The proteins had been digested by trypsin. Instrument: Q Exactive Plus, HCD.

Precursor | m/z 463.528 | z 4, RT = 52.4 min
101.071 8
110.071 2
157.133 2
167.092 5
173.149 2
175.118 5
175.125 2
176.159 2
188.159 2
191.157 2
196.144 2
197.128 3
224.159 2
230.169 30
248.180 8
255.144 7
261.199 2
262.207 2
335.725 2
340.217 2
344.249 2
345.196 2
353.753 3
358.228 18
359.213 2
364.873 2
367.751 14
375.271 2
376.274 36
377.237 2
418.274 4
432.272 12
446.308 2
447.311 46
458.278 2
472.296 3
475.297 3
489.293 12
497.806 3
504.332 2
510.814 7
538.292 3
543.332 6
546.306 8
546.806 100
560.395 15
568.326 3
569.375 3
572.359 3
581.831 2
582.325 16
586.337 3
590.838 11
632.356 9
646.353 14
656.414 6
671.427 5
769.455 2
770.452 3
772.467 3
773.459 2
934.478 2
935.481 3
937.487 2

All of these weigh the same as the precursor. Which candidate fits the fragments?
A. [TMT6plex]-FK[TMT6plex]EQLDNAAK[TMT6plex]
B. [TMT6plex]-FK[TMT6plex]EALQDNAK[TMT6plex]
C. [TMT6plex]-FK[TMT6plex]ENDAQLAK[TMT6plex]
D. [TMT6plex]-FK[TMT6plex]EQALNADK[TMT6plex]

Answer: C

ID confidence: near certain, 99%
Peak assignments: 101.071 is immonium Q, 224.159 is y2 2+, 230.169 is tag ion, 367.751 is b2 2+, 376.274 is y1, 377.237 is b1, 432.272 is b3 2+, 447.311 is y2, 489.293 is b4 2+, 538.292 is b5-NH3 2+, 546.806 is b5 2+, 560.395 is y3, 582.325 is b6 2+, 646.353 is b7 2+, 671.427 is y4-NH3